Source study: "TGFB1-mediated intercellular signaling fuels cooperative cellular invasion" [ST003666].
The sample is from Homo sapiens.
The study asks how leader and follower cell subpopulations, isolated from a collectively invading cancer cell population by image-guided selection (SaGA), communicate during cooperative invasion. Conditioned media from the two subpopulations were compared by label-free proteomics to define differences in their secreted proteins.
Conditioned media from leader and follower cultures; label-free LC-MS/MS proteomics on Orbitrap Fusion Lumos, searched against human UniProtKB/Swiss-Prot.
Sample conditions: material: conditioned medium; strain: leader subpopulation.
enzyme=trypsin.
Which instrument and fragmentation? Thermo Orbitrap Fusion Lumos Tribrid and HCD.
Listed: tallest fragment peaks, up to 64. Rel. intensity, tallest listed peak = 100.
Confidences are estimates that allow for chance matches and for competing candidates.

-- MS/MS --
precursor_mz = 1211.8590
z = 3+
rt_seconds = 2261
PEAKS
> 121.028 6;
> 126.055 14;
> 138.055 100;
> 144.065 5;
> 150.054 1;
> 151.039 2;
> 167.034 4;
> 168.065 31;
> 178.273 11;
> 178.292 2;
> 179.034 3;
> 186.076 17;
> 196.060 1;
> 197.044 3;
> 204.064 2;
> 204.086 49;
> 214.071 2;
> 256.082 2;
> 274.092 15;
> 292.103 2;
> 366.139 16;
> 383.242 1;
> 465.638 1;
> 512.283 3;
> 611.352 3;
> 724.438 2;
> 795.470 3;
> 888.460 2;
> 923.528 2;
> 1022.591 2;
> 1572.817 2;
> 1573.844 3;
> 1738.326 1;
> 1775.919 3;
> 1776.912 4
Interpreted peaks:
y3 +HVK	383.242
y4 +E	512.283
y5 +V	611.352
y6 +L	724.438
y7 +A	795.470
y8 +Q	923.528
y9 +V	1022.591
HexNAc fragment	138.055
HexNAc fragment	144.065
HexNAc-2H2O	168.065
HexNAc-H2O	186.076
HexNAc	204.086
HexHexNAc	366.139
Y1(2+)	888.460
Y0	1572.817
Y1	1775.919
Y1+i	1776.912
ID: TNSTFVQALVEHVK with an N-glycan of about 2061 Da, composition not settled
P(correct): 0.90
Neutral mass: 3632.555 Da